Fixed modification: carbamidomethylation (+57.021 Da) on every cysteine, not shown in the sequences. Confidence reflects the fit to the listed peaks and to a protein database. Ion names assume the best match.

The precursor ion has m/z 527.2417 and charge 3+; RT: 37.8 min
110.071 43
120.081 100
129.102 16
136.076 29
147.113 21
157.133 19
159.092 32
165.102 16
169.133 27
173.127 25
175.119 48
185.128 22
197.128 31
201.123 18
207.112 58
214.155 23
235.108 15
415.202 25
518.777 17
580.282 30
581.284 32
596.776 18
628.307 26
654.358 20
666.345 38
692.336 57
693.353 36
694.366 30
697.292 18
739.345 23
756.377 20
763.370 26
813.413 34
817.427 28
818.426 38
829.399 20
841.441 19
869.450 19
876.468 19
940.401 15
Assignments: 175.119 (y1), 692.336 (y6), 763.370 (y7), 876.468 (y8), 628.307 (y11-17^2+), 110.071 (imm. H), 120.081 (imm. F)
Top candidate: FCVCHLATGDMLR - 65% / something else - 35%

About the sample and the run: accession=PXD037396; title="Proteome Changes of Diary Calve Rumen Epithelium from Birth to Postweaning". Sample from Bos taurus. Conditions of this sample: strain: Holstein; material: rumen epithelium. The sample was digested using trypsin. Setup: Q Exactive HF, HCD.